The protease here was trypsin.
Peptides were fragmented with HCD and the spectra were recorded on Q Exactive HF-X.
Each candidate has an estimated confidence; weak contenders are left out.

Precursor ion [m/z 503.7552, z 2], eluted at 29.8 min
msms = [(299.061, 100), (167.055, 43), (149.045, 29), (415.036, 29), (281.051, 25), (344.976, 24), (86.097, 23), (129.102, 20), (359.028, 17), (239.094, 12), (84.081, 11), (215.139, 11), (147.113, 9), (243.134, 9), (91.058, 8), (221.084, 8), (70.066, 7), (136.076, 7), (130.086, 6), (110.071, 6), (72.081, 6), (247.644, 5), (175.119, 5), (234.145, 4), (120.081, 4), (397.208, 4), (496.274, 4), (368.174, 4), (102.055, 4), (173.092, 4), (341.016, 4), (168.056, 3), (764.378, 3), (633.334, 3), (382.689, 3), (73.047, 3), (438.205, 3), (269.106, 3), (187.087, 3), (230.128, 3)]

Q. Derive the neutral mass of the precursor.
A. Neutral mass: 1005.496 Da; formula: (m/z − 1.00728) × 2.

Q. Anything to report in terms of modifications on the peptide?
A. No modifications to list.

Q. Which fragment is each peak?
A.
147.11 y1+
234.15 y2+
397.21 y3+
496.27 y4+
633.33 y5+
764.38 y6+
382.69 y6++
243.13 b2+
129.10 y1-H2O+
130.09 y1-NH3+
438.21 y7-H2O++
215.14 a2+
368.17 internal MHV
72.08 imm. V
84.08 imm. K-NH3
86.10 imm. L/I
102.06 imm. E
110.07 imm. H
136.08 imm. Y

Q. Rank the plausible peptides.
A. LEMHVYSK
Estimated confidence: 0.99